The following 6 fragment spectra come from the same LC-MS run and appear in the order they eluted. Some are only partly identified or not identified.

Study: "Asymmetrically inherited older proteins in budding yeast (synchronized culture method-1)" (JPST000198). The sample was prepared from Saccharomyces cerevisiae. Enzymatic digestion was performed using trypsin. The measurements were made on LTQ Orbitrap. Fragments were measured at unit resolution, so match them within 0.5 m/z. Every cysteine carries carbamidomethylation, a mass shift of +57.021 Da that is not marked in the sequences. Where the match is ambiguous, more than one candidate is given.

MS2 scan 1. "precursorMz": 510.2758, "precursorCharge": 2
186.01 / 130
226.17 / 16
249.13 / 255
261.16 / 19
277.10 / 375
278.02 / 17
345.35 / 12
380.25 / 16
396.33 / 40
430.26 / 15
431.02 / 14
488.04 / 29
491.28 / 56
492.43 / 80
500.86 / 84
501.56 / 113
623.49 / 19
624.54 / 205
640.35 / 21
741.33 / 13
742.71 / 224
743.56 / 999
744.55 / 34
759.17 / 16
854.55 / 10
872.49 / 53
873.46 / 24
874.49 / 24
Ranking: no peptide assigned
Observed mass: 1018.537 Da

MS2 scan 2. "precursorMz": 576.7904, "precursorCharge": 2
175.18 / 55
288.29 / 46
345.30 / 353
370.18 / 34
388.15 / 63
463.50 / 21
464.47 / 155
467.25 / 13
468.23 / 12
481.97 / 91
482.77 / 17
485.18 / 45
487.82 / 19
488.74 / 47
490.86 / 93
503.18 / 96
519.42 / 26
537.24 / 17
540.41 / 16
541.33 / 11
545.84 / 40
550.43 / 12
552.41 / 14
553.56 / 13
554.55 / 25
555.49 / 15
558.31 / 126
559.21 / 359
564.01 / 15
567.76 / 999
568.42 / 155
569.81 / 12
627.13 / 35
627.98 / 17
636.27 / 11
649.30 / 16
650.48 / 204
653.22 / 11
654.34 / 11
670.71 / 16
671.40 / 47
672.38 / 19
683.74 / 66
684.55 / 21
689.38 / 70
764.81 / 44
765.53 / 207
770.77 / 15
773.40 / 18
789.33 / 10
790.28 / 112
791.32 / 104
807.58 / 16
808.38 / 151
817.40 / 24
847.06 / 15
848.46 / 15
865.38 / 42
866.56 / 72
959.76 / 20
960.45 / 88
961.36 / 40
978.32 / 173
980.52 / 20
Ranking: no peptide assigned
Observed mass: 1151.566 Da

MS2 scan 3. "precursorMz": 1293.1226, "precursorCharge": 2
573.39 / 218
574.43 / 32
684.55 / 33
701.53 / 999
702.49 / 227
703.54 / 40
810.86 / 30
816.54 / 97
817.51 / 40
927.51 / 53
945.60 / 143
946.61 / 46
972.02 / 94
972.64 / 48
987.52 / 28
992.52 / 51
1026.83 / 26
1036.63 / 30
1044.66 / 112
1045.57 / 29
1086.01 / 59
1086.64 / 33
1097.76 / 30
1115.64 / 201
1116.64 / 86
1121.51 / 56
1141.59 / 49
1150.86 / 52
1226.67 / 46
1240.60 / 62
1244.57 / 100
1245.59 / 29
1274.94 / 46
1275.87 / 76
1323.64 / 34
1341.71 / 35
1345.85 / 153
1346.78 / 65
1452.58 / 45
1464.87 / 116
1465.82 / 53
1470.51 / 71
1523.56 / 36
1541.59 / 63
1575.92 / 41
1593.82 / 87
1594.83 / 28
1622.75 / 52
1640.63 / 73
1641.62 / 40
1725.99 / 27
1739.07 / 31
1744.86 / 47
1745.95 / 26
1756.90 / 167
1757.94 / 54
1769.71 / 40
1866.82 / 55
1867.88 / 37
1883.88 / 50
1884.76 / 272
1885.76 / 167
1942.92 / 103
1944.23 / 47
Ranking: unassigned
Observed mass: 2584.231 Da

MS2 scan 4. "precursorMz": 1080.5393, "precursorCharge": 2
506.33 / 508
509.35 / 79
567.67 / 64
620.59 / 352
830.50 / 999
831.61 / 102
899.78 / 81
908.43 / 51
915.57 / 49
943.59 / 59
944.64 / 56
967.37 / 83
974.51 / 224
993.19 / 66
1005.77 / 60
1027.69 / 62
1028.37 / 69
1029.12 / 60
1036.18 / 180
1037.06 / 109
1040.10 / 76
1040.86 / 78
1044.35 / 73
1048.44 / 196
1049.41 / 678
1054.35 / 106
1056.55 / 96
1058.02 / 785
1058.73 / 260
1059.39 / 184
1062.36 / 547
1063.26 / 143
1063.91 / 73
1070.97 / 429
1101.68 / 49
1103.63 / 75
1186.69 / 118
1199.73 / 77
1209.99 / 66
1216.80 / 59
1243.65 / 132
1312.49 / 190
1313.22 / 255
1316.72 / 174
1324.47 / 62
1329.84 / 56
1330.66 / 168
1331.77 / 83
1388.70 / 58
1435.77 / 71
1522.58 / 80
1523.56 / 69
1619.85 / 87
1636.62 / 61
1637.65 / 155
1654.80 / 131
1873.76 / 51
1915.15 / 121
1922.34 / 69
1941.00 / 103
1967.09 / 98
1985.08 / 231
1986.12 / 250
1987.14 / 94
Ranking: no peptide assigned
Observed mass: 2159.064 Da

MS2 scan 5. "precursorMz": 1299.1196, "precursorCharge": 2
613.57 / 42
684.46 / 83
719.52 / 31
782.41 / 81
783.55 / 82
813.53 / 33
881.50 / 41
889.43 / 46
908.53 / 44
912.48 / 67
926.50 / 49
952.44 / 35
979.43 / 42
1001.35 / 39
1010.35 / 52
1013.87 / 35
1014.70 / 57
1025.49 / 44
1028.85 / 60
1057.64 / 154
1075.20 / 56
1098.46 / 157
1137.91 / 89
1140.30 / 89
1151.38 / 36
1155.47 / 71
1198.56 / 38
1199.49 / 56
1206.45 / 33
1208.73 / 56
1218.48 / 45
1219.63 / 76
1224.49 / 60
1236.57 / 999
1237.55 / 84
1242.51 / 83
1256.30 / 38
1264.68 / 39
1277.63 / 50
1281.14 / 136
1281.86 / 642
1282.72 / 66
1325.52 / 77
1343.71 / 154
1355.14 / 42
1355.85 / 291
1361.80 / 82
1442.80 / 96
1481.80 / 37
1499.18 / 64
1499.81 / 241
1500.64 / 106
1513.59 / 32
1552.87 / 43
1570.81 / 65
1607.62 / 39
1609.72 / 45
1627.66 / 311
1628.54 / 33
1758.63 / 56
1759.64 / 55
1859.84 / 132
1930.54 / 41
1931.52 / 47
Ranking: unassigned
Observed mass: 2596.225 Da

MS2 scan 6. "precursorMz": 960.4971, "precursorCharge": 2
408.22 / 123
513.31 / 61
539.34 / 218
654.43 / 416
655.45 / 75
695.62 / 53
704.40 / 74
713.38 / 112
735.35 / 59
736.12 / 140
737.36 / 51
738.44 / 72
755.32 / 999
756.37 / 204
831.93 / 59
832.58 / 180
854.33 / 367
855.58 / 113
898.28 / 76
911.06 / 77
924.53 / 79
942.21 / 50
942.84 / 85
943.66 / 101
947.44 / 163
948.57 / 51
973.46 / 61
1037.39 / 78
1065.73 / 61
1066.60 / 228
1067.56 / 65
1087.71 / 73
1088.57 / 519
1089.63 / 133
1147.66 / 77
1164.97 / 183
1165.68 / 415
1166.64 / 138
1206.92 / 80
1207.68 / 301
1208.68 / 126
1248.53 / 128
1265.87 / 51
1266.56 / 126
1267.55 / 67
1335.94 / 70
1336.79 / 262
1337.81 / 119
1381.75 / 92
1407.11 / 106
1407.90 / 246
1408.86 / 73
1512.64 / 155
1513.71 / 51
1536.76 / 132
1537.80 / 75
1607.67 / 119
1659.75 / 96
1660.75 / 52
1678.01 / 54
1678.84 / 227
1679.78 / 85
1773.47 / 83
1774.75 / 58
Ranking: no peptide assigned
Observed mass: 1918.980 Da